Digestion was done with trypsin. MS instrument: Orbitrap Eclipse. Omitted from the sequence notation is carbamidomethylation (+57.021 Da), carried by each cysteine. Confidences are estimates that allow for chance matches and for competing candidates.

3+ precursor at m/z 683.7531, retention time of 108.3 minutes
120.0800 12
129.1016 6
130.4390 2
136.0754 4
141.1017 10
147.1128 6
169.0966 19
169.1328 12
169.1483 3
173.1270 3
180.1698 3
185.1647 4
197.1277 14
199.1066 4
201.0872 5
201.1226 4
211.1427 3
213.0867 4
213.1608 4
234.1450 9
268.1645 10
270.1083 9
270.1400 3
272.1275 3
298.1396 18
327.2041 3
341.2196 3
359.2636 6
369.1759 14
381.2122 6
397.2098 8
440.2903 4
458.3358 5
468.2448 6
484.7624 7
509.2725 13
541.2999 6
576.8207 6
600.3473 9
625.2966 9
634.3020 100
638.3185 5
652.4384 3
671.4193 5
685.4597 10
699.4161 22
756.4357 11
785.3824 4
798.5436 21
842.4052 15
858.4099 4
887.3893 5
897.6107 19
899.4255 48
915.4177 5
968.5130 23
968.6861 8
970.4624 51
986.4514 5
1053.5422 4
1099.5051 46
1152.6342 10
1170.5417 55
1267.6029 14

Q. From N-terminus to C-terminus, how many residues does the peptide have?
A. The peptide has 20 residues.

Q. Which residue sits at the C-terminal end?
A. Lysine (K)

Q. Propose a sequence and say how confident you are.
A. SVRGSIVGPDLAVLNLVLVK [firm]

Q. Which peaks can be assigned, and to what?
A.
- 129.1016: y1-H2O
- 147.1128: y1
- 169.0966: b2-H2O
- 270.1083: int(GPD)
- 327.2041: int(VLN)
- 341.2196: int(LNL)
- 359.2636: y3
- 369.1759: int(VGPD)
- 397.2098: int(PDLA)
- 458.3358: y4
- 484.7624: b10^2
- 541.2999: b11^2
- 576.8207: b12^2
- 600.3473: b6
- 671.4193: a7
- 685.4597: y6
- 699.4161: b7
- 756.4357: b8
- 798.5436: y7
- 897.6107: y8
- 968.5130: b10
- 1152.6342: b12

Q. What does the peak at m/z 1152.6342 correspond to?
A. The peak at m/z 1152.6342 comes from b12, that is, the first 12 residues (SVRGSIVGPDLA), charge 1+.

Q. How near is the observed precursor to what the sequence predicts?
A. The calculated m/z equals 683.7525; accordingly, the error equals +0.8 ppm.